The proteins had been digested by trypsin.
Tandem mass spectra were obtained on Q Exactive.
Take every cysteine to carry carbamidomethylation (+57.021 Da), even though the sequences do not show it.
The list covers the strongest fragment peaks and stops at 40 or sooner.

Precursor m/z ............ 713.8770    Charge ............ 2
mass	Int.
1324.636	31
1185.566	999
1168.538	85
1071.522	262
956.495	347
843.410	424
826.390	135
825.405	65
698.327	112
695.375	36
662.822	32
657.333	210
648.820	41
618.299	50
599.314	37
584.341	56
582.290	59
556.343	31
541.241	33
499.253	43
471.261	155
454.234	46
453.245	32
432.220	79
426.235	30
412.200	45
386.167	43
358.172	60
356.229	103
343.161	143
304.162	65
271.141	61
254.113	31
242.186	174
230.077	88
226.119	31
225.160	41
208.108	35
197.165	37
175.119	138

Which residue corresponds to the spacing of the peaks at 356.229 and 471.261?
The difference is 115.032, which corresponds to aspartate (D), residue mass 115.027.

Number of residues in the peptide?
Peptide length = 11 residues.

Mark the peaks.
y(1) +R 175.119
y(2) +E 304.162
y(3) +Q 432.220
y(4) +W 618.299
y(6) +QP 843.410
y(7) +I 956.495
y(8) +D 1071.522
y(9) +N 1185.566
y(10)^2 +K 657.333
b(2) +IK 242.186
b(3) +N 356.229
b(4) +D 471.261
b(5) +I 584.341
y(5)-NH3 698.327
y(6)-H2O 825.405
y(6)-NH3 826.390
y(9)-NH3 1168.538
y(10)-NH3^2 648.820
b(2)-NH3 225.160
b(4)-H2O 453.245
b(4)-NH3 454.234
b(6)-NH3 695.375
a(5) 556.343
QP internal 226.119
ND internal 230.077
NDI internal 343.161
KND internal 358.172
QPW internal 412.200
PWQE internal 541.241

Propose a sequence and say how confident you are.
1. IKNDIQPWQER - secure, 99%

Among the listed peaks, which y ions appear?
y1, y2, y3, y4, y6, y7, y8, y9 and y10.